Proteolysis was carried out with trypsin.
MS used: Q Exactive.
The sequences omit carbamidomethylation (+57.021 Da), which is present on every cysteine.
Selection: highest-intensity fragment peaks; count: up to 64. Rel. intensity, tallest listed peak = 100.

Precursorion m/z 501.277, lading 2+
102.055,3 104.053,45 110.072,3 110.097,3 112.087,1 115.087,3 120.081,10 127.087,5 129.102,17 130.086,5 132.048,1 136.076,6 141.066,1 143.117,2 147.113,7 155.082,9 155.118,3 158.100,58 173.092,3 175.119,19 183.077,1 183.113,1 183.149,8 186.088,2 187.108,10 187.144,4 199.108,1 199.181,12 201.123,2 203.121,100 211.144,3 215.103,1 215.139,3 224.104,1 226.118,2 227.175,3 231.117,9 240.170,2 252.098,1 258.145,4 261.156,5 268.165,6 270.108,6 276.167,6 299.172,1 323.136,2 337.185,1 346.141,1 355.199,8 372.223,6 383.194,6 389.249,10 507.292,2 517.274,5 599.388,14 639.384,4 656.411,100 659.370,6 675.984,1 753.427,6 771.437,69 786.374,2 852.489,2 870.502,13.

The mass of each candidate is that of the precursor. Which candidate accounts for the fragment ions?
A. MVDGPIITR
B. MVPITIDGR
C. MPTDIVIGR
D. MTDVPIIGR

A, sequence MVDGPIITR. Number of matched b and y ions: 9 for A, 4 for B, 2 for C and 2 for D.

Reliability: very high
Peak assignments:
175.119: y1
276.167: y2
389.249: y3
599.388: y5
656.411: y6
771.437: y7
870.502: y8
231.117: b2
346.141: b3
372.223: y3-NH3
639.384: y6-NH3
753.427: y7-H2O
852.489: y8-H2O
203.121: a2
127.087: int(GP-CO)
155.082: int(GP)
183.149: int(PI-CO)
187.108: int(VD-CO)
187.144: int(IT-CO)
199.181: int(II-CO)
211.144: int(PI)
215.103: int(VD)
215.139: int(IT)
227.175: int(II)
268.165: int(GPI)
270.108: int(DGP)
383.194: int(DGPI)
104.053: imm M
112.087: imm R-NH3